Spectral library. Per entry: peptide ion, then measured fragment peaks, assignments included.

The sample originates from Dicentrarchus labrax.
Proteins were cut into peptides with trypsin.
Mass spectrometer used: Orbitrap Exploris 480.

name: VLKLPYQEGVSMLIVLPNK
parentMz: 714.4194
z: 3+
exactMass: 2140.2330
productMz: [120.08, 129.10, 130.09, 136.08, 175.11, 185.09, 185.16, 203.10, 212.10, 213.16, 283.11, 284.16, 302.17, 358.21, 400.27, 454.34, 471.29, 570.36, 683.44, 728.38, 765.43, 784.92, 787.42, 795.91, 796.53, 834.46, 852.45, 878.49, 901.99, 921.51, 928.51, 935.50, 1003.04, 1014.60, 1017.03, 1028.58, 1122.58, 1257.65, 1285.64, 1420.71]
relInt: [10, 45, 9, 82, 8, 16, 30, 12, 10, 17, 12, 22, 9, 83, 12, 11, 29, 24, 24, 16, 9, 19, 10, 11, 18, 17, 14, 12, 10, 11, 9, 100, 29, 19, 24, 10, 11, 13, 19, 10]
label: [null, "y1-H2O", "y1-NH3", "imm Y", null, null, "a2", null, "int PN", "b2", null, null, null, "y3", null, "b4", "y4", "y5", "y6", null, null, null, "y14-NH3²⁺", null, "y7", null, null, null, null, null, null, null, null, "y9", null, "b9", null, null, null, null]
Assignment confidence: near certain

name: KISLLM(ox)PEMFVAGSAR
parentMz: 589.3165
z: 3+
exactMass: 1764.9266
productMz: [120.08, 129.07, 129.10, 130.09, 133.04, 133.06, 136.08, 147.11, 175.12, 197.13, 199.11, 201.12, 215.14, 227.10, 232.11, 233.16, 244.09, 260.11, 260.20, 390.21, 461.25, 555.39, 559.31, 560.32, 615.84, 616.35, 679.87, 702.43, 707.38, 753.41, 753.91, 785.45, 804.47, 805.47, 838.42, 916.51, 919.50, 933.54, 1059.56, 1064.51]
relInt: [100, 21, 75, 14, 11, 33, 57, 34, 40, 14, 14, 18, 11, 22, 58, 18, 37, 13, 16, 27, 57, 16, 11, 32, 14, 15, 24, 16, 27, 62, 64, 11, 13, 22, 25, 17, 29, 16, 12, 14]
label: ["imm F", null, null, null, null, null, null, null, "y1", null, null, null, null, null, null, null, null, null, null, "y4", "y5", "b5", null, "y6", null, null, null, "b6", "y7", null, null, null, null, null, "y8", null, null, null, "b9", "y10"]
Assignment confidence: near certain

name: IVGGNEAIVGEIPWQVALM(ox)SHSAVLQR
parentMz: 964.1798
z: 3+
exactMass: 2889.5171
productMz: [120.08, 129.10, 136.08, 175.12, 185.16, 213.16, 265.13, 286.14, 412.20, 416.26, 429.17, 542.26, 596.30, 624.30, 641.33, 673.41, 676.82, 737.38, 754.41, 810.45, 837.96, 838.46, 869.96, 897.49, 926.50, 955.50, 987.54, 1019.53, 1044.52, 1067.55, 1069.07, 1085.58, 1093.60, 1157.61, 1164.65, 1228.65, 1327.71, 1674.91, 1675.89, 1738.92]
relInt: [22, 30, 36, 29, 48, 21, 15, 20, 29, 19, 18, 18, 15, 33, 29, 15, 34, 16, 15, 20, 37, 42, 100, 24, 23, 20, 15, 43, 20, 18, 35, 47, 24, 27, 19, 43, 23, 23, 22, 49]
label: [null, null, null, "y1", "a2", "b2", null, "int VGE", null, "y3", null, null, null, "b7-NH3", "b7", "y6", null, "b8-NH3", "b8", "y7", "y15-CH4SO²⁺", "y15-CH4SO²⁺ M+1", "y15²⁺", "y8", "y16²⁺", null, "y18-CH4SO²⁺", "y18²⁺", "y9", null, "y19²⁺", null, null, "y10", "y11-CH4SO", "y11", "y12", "y15-CH4SO", null, "y15"]
Assignment confidence: near certain